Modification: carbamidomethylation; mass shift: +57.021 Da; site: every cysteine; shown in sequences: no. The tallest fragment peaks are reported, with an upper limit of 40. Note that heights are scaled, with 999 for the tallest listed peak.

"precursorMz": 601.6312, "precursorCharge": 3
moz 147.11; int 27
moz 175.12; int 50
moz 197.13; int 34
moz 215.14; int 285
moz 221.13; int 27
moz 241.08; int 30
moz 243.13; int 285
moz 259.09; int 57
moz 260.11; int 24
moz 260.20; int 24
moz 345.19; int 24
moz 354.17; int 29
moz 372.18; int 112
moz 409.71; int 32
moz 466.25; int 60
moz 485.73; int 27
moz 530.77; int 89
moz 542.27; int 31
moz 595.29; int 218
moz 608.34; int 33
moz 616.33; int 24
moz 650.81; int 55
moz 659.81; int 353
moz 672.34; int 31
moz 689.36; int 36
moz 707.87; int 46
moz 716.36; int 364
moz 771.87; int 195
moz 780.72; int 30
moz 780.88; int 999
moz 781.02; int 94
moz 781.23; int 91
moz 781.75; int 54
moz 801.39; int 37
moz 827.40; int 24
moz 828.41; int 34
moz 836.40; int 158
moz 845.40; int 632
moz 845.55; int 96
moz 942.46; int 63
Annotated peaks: y1 at 175.12 | y6 at 689.36 | y6²⁺ at 345.19 | y7²⁺ at 409.71 | y8²⁺ at 466.25 | y9²⁺ at 530.77 | y10²⁺ at 595.29 | y11²⁺ at 659.81 | y12²⁺ at 716.36 | y13²⁺ at 780.88 | y14²⁺ at 845.40 | b2 at 243.13 | b3 at 372.18 | y6-NH3 at 672.34 | y7-NH3 at 801.39 | y11-H2O²⁺ at 650.81 | y13-H2O²⁺ at 771.87 | y14-H2O²⁺ at 836.40 | b3-H2O at 354.17 | a2 at 215.14 | EE-H2O internal at 241.08 | EE internal at 259.09
Candidate sequences:
* IEELEEEIEAERASR, probability 0.99
Mods: none
Molecular formula: C74H123N21O31
Theoretical neutral mass: 1801.8694 Da
Precursor mass error: +1.3 ppm
Share of listed intensity explained: 84%
Bonds covered: 10 of 14
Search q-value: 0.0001

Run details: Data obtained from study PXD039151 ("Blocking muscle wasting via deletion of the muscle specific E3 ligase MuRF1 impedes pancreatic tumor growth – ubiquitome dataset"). Species of origin: Mus musculus. Experimental condition: material: tibialis anterior muscle (pooled); extract: diGly (K-ε-GG) ubiquitin remnant peptide enrichment. Digestion: trypsin. The measurements used Orbitrap Fusion Lumos as the mass spectrometer and HCD for fragmentation.